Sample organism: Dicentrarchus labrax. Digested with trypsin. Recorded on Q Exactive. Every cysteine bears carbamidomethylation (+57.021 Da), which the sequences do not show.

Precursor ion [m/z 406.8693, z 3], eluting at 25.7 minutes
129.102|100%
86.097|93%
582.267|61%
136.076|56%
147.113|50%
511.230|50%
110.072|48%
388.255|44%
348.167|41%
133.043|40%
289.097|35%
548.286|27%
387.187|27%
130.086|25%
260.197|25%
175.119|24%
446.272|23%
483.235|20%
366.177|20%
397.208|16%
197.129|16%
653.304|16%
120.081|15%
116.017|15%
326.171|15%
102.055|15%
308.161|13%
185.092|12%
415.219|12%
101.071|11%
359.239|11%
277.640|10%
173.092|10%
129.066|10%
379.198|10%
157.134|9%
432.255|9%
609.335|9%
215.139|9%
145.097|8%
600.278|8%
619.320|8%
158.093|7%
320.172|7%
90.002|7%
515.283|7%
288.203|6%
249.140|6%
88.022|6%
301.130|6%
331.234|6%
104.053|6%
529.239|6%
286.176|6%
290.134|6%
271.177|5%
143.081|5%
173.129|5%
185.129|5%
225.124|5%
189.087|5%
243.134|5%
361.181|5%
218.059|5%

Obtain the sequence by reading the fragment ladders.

Precursor m/z 406.8693 at 3+ works out to 1217.586 Da neutral mass.

The y ladder begins at 19.018 (water plus a proton) and is read from the C-terminus:
y1 147.113: +128.095 = K
y2 260.197: +113.084 = L/I
y3 331.234: +71.037 = A
y4 388.255: +57.021 = G
y5 548.286: +160.031 = C(+57.02)
y6 619.320: +71.034 = A
The whole peptide (MH+) lies 599.27 above the last y ion, matching a gap that this step does not resolve

b series, read from the N-terminus, beginning at a proton (1.007):
b ion 366.177: +365.170 = a gap that this step does not resolve
b ion 529.239: +163.062 = Y
b ion 600.278: +71.039 = A

That gives <gap 365.170>YAACGALK; these steps do not settle the rest. L stands for leucine or isoleucine, which have the same mass.

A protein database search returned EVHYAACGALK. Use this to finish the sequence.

EVH weighs 365.170, for the gap of 365.170.
The whole peptide comes to 1217.586 Da, against 1217.586 measured.

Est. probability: 99%
Assigned peaks: 147.113 = y1, 260.197 = y2, 331.234 = y3, 388.255 = y4, 548.286 = y5, 619.320 = y6, 366.177 = b3, 529.239 = b4, 600.278 = b5, 129.102 = y1-H2O, 130.086 = y1-NH3, 348.167 = b3-H2O, 511.230 = b4-H2O, 582.267 = b5-H2O, 653.304 = b6-H2O, 102.055 = a1, 101.071 = int. GA-CO, 129.066 = int. GA, 143.081 = int. AA, 157.134 = int. AL-CO, 185.129 = int. AL, 218.059 = int. CG, 289.097 = int. ACG, 301.130 = int. HY, 86.097 = immonium L/I, 110.072 = immonium H, 133.043 = immonium C(cam), 136.076 = immonium Y